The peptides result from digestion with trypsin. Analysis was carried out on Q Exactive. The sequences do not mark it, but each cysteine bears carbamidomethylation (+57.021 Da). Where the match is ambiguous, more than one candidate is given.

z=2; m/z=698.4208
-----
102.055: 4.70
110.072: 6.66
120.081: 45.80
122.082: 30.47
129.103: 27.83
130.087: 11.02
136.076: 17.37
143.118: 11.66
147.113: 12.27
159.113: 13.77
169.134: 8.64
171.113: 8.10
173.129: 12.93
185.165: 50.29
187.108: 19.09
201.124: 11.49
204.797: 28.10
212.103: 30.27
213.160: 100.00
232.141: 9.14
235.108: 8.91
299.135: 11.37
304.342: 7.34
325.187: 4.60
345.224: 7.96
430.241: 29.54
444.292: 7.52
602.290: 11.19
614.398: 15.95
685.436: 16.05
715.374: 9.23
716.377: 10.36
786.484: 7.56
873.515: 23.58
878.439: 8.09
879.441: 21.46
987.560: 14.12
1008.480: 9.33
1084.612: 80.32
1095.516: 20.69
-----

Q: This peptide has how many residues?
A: 14 residues in total.

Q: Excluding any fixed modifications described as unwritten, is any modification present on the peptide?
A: No, none to report.

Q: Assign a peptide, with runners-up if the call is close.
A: IVVPNSTAGLVIGR, 0.99

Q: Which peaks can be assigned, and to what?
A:
y2+: 232.141
y3+: 345.224
y4+: 444.292
y6+: 614.398
y7+: 685.436
y8+: 786.484
y9+: 873.515
y10+: 987.560
y11+: 1084.612
b2+: 213.160
a2+: 185.165
internal-GL-CO: 143.118
internal-GL: 171.113
internal-PN: 212.103
internal-PNS: 299.135

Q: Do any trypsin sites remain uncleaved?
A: No missed sites.

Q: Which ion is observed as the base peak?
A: m/z 213.160 is assigned as b2+, that is, the first 2 residues (IV), charge 1+.

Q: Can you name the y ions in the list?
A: y2, y3, y4, y6, y7, y8, y9, y10 and y11.

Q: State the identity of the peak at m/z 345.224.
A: You are looking at y3+ at m/z 345.224, which corresponds to the last 3 residues (IGR), charge 1+.